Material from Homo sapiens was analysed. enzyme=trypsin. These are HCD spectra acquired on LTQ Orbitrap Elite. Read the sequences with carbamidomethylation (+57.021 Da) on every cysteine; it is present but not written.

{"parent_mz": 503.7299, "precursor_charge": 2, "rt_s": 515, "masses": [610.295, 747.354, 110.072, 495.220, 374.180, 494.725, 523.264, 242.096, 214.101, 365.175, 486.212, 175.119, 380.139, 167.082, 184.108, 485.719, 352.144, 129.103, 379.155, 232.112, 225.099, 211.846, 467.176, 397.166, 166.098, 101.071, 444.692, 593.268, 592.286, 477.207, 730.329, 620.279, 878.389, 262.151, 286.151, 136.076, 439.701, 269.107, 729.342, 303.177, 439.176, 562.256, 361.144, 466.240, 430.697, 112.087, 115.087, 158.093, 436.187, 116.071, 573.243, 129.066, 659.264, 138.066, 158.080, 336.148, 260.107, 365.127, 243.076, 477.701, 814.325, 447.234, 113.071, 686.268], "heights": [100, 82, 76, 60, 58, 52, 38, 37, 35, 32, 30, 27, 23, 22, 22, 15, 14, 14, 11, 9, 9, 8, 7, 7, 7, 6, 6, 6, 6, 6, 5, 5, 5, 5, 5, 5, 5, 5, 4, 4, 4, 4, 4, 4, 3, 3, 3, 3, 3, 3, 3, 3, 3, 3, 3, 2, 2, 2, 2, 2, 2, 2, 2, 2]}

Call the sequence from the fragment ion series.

The precursor, m/z 503.7299 with charge state 2+, has neutral mass 1005.445 Da.

y ions read from the C-terminal end; the starting point is water plus a proton (19.018):
y1 175.119: +156.101 = R
y2 303.177: +128.058 = Q
y3 466.240: +163.063 = Y
y4 523.264: +57.024 = G
y5 610.295: +87.031 = S
y6 747.354: +137.059 = H
y7 878.389: +131.035 = M
Between the last y ion and the whole peptide (MH+): 128.06 = Q

b fragments, read from the N-terminus, starting with one proton (1.007):
b2 260.107: +259.100 = possibly C(+57.02) + V, or M + Q (order not shown)
b3 397.166: +137.059 = H

The sequence assigned to this spectrum is QMHSGYQR, and its computed mass is 1005.445 Da.

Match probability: 99%
Peak annotations:
  610.295 y5
  747.354 y6
  110.072 imm H
  495.220 p-NH3^2+
  374.180 y6^2+
  494.725 p-H2O^2+
  523.264 y4
  242.096 b2-H2O
  365.175 y6-H2O^2+
  175.119 y1
  380.139 b3-NH3
  379.155 b3-H2O
  232.112 a2
  225.099 internal HS
  467.176 b4-NH3
  397.166 b3
  101.071 a1
  593.268 y5-NH3
  592.286 y5-H2O
  730.329 y6-NH3
  878.389 y7
  286.151 y2-NH3
  136.076 imm Y
  439.701 y7^2+
  269.107 internal MH
  729.342 y6-H2O
  303.177 y2
  466.240 y3
  430.697 y7-H2O^2+
  112.087 imm R-NH3
  158.093 y1-NH3
  260.107 b2
  814.325 b7-H2O
  686.268 b6-H2O